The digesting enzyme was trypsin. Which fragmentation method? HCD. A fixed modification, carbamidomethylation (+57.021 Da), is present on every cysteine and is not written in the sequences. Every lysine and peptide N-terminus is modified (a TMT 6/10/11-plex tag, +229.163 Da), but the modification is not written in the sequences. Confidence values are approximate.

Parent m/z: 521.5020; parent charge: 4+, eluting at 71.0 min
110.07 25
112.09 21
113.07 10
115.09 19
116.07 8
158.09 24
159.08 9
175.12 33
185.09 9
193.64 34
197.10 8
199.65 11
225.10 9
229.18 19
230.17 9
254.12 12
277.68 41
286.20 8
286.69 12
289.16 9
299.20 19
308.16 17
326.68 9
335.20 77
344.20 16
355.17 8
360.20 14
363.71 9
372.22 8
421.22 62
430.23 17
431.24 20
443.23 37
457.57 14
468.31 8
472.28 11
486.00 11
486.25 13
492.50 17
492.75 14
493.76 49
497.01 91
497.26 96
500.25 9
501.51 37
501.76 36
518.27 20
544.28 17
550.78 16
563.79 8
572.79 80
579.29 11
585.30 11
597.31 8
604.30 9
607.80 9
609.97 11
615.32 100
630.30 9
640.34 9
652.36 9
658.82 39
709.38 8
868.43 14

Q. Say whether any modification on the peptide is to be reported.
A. Yes. Modification entry: phosphorylation on S3.

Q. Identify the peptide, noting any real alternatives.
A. RVS[+79.9663]DGDGTTGGRPSAAGGR 99%

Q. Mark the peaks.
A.
ion	m/z
imm(R-NH3)	112.09
y1-NH3+	158.09
internal-GT	159.08
y1+	175.12
internal-PS	185.09
b1++	193.64
cleaved tag	230.17
b3-H3PO4++	277.68
y3+	289.16
y7++	308.16
b4-H3PO4++	335.20
y4+	360.20
b5-H3PO4++	363.71
b6-H3PO4++	421.22
y5+	431.24
y10++	443.23
b2-NH3+	468.31
y11++	493.76
precursor-H3PO4++++	497.01
precursor-H3PO4++++ iso1	497.26
y6-H2O+	500.25
y6+	518.27
y12++	544.28
b9-H3PO4++	550.78
y13-H2O++	563.79
y13++	572.79
b10-H3PO4++	579.29
y7-H2O+	597.31
b11-H3PO4++	607.80
y7+	615.32
y14++	630.30
y15++	658.82
y10-NH3+	868.43

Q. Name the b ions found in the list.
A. b1.

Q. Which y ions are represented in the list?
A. y1, y3, y4, y5, y6, y7, y10, y11, y12, y13, y14 and y15.

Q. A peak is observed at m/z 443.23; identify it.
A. mz=443.23; ion=y10++; description=the last 10 residues (GGRPSAAGGR), charge 2+

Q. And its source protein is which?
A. Aurora kinase (CHLRE_12g529550v5, Q9LLJ1), residues 405 to 423.